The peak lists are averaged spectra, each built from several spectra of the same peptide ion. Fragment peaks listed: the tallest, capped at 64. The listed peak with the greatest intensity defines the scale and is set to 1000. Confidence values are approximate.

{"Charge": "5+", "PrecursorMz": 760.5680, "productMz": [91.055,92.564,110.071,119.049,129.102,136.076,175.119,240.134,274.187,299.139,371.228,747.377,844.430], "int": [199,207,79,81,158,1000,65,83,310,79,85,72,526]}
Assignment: KEIPDEVHVDPYLCTYYYEINNQKPPFNDVR
Reliability: 60%
Could also be: none found
Marked peaks: y1+ +R (175.12) | y2+ +V (274.19) | y6+ (747.38) | y7+ +P (844.43) | b3+ +KEI (371.23) | b2-H2O+ (240.13) | immonium H (110.07) | immonium Y (136.08)

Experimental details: Species of origin: Escherichia coli. Fragmentation was carried out by HCD.